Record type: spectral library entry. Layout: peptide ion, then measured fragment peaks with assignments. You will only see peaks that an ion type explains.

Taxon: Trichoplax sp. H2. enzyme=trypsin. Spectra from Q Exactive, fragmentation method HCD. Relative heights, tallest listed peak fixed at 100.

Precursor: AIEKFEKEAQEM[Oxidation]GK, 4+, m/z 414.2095
120.081/14 [imm(F)]
129.102/100 [y1-18]
130.086/6 [y1-17]
147.112/6 [y1]
157.133/70 [a2]
185.128/9 [b2]
204.134/11 [y2]
287.170/7 [y3-64]
351.167/12 [y3]
405.214/3 [internal EKF]
416.211/2 [y4-64]
447.554/2 [y11^3]
462.201/5 [y4-18]
468.726/3 [y8^2]
480.210/9 [y4]
528.268/4 [y13^3]
534.254/6 [internal EKFE]
574.781/8 [y10-64^2]
591.244/2 [y5-17]
597.777/2 [y10-18^2]
598.273/2 [y10-17^2]
606.779/19 [y10^2]
608.268/5 [y5]
615.307/3 [y6-64]
638.829/9 [y11-64^2]
670.831/7 [y11^2]
679.307/7 [y6]
744.351/2 [y7-64]
808.354/5 [y7]
Confidence: very strong, 99%

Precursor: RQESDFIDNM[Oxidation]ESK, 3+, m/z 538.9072
84.045/15 [imm(E-18)]
84.081/13 [imm(K-17)]
86.097/100 [imm(L/I)]
87.056/3 [imm(N)]
88.040/5 [imm(D)]
101.071/2 [imm(Q)]
102.055/9 [imm(E)]
104.053/4 [imm(M)]
120.081/23 [imm(F)]
129.102/23 [y1-18]
130.086/10 [y1-17]
147.112/13 [y1]
234.144/4 [y2]
345.175/2 [y3-18]
414.202/2 [b3]
616.264/17 [b5]
624.258/3 [y5]
739.284/8 [y6]
763.333/5 [b6]
Confidence: very strong, 99%

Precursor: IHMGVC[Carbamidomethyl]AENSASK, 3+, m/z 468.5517
102.055/24 [imm(E)]
110.071/31 [imm(H)]
129.102/90 [y1-18]
130.086/23 [y1-17]
133.043/100 [imm(C(cam))]
141.066/5 [internal SA-18]
147.112/32 [y1]
157.097/5 [internal GV]
159.077/7 [internal SA]
201.087/15 [internal AE]
204.081/6 [internal C[Carbamidomethyl]A-28]
216.134/16 [y2-18]
223.155/6 [a2]
232.074/4 [internal C[Carbamidomethyl]A]
234.145/36 [y2]
251.150/39 [b2]
269.106/6 [internal HM]
305.183/14 [y3]
382.189/14 [b3]
392.214/19 [y4]
425.193/12 [internal HMGV]
433.689/6 [y8^2]
439.213/25 [b4]
489.234/5 [y5-17]
506.256/46 [y5]
510.286/23 [a5]
538.278/52 [b5]
618.277/5 [y6-17]
635.300/30 [y6]
698.313/5 [b6]
706.334/36 [y7]
769.346/10 [b7]
Confidence: very strong, 99%

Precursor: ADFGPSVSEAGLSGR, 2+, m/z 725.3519
120.081/100 [imm(F)]
175.118/7 [y1]
187.071/7 [b2]
319.173/9 [y3]
489.275/14 [y5]
530.272/28 [y11^2]
560.312/14 [y6]
776.385/73 [y8]
858.422/24 [y9-17]
875.449/10 [y9]
962.472/11 [y10]
1059.532/36 [y11]
1116.540/8 [y12]
Confidence: very strong, 99%

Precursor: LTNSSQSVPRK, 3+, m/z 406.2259
84.045/15 [imm(Q-17)]
84.081/29 [imm(K-17)]
86.097/100 [imm(L/I)]
101.071/6 [imm(Q)]
129.102/58 [y1-18]
130.086/4 [y1-17]
147.113/4 [y1]
174.088/10 [internal NS-28]
187.144/27 [a2]
202.082/12 [internal NS]
215.139/10 [b2]
216.098/16 [internal TN]
303.129/3 [internal TNS]
349.206/3 [y6-17^2]
400.266/45 [y3]
444.749/5 [y8^2]
499.334/5 [y4]
501.771/5 [y9^2]
543.783/3 [y10-17^2]
552.295/3 [y10^2]
586.366/19 [y5]
714.425/11 [y6]
801.450/15 [y7]
888.479/5 [y8]
Confidence: very strong, 99%